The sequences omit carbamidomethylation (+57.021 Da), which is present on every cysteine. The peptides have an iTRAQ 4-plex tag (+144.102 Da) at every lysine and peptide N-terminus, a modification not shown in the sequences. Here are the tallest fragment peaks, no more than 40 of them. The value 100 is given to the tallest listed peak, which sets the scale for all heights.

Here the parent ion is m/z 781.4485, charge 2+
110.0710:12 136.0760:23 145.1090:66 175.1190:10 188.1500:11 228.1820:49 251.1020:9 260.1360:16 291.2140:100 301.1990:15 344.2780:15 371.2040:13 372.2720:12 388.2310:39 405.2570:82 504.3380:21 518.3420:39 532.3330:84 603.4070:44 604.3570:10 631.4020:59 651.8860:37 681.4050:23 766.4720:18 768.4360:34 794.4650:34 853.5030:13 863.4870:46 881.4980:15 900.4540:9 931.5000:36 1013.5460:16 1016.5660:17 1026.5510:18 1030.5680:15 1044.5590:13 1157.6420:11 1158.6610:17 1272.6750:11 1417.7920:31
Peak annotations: y1 = 291.21; y2 = 405.26; y3 = 518.34; y4 = 681.41; y5 = 768.44; y6 = 931.50; y7 = 1030.57; y8^2+ = 651.89; b1 = 260.14; b2 = 532.33; b3 = 631.40; b4 = 794.47; b5 = 881.50; b6 = 1044.56; b7 = 1157.64; y2-17 = 388.23; y7-17 = 1013.55; b5-18 = 863.49; b6-18 = 1026.55; a2 = 504.34; a3 = 603.41; a4 = 766.47; a5 = 853.50; a6 = 1016.57; internal-YS = 251.10; internal-KV-28 = 344.28; internal-KV = 372.27; imm(Y) = 136.08; cleaved tag = 145.11
Hits:
* DKVYSYLNK	99%
Mods: only the fixed ones
Chemical formula: C64[13C]9H116N15[15N]3O19
Intensity explained: 84%
Cleavages seen: 8 of 8
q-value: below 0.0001
From protein: NPC intracellular cholesterol transporter 2 (Npc2, Q9Z0J0)
Taxon: Mus musculus
Measured neutral mass: 1560.882 Da

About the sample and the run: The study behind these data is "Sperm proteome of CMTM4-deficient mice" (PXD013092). organism=Mus musculus. Experimental condition: material: sperm; itraq mix: Cmtm4 knockout and wild type. The digestion used trypsin. MS/MS acquired on Q Exactive.